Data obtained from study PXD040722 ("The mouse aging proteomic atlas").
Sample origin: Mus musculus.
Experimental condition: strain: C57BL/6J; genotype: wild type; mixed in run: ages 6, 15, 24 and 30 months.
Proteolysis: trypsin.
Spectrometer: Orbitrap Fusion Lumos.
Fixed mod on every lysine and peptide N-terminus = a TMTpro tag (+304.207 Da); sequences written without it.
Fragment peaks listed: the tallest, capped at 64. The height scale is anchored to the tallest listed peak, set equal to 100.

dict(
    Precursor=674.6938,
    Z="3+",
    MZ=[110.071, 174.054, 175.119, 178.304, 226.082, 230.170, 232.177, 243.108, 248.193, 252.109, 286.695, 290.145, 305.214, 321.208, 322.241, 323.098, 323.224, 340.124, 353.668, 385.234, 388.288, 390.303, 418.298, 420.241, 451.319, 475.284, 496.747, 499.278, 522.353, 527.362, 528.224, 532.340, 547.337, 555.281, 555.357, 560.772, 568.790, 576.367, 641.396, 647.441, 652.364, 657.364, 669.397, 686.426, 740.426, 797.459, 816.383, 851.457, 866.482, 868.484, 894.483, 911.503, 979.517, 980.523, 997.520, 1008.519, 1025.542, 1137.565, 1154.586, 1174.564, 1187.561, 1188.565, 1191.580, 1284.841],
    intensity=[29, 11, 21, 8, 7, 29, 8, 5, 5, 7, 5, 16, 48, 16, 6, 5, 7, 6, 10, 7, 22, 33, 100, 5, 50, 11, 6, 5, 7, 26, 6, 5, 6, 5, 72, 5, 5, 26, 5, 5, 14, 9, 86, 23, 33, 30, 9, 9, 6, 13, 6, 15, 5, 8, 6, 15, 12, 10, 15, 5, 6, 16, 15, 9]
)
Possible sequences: {"IHNQNNEQAW(+31.99)K": "highly likely"}
Molecular formula: C75[13C]14H138N22[15N]4O27 | Monoisotopic mass: 2021.0576 Da | Precursor error: +1.0 ppm | Backbone bonds with an ion: 9 of 10 | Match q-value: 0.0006 | Species: Mus musculus | Observed mass: 2021.060 Da
Matched peaks:
m/z 451.319: y1
m/z 740.426: y3
m/z 868.484: y4
m/z 997.520: y5
m/z 418.298: b1
m/z 555.357: b2
m/z 669.397: b3
m/z 797.459: b4
m/z 911.503: b5
m/z 1025.542: b6
m/z 1154.586: b7
m/z 851.457: y4-NH3
m/z 979.517: y5-H2O
m/z 894.483: b5-NH3
m/z 1008.519: b6-NH3
m/z 1137.565: b7-NH3
m/z 568.790: b7-H2O++
m/z 390.303: a1
m/z 527.362: a2
m/z 243.108: int. NQ
m/z 252.109: int. HN
m/z 110.071: imm H
m/z 305.214: intact tag